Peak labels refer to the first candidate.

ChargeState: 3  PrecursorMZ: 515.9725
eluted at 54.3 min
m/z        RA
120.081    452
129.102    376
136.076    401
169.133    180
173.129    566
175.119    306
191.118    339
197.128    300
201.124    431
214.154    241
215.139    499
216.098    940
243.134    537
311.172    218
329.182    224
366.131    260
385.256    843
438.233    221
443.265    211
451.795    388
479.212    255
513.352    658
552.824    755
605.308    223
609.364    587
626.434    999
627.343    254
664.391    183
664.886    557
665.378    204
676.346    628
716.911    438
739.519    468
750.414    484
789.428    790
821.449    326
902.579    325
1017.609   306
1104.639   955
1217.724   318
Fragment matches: 175.12 is y1 +R, 385.26 is y3 +PI, 513.35 is y4 +K, 626.43 is y5 +I, 739.52 is y6 +I, 902.58 is y7 +Y, 451.80 is y7++, 1017.61 is y8 +D, 1104.64 is y9 +S, 552.82 is y9++, 1217.72 is y10 +I, 609.36 is y10++, 716.91 is y12++ +SQ, 201.12 is b2 +IS, 329.18 is b3 +Q, 664.39 is y11-H2O++, 664.89 is y11-NH3++, 311.17 is b3-H2O, 173.13 is a2, 216.10 is internal-SQ, 366.13 is internal-SDY, 479.21 is internal-ISDY, 136.08 is Imm-Y
Best match: ISQISDYIIKPIR
ID confidence: 99%
Alternatives: none
Mods: none; Precursor mass error: +2.0 ppm; Intensity explained: 65%; Bonds covered: 11 of 12; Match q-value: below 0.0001; Neutral mass: 1544.896 Da; Residues whose order the peaks leave open: P11-I12

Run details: The sample under study is from Maribacter sp. MAR_2009_72. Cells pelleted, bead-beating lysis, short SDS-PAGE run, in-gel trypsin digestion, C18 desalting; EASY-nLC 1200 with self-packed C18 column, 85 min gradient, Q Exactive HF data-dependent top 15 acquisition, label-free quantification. The sample: strain: MAR_2009_72 (DSM 29384); material: cells; medium: HaHa_100V with 0.3 g/L casamino acids; treatment: galactose; dose: 2 g/L; time: harvest at OD600 0.25. Cleaved with trypsin. For these measurements the instrument was Q Exactive HF and fragmentation was done by HCD.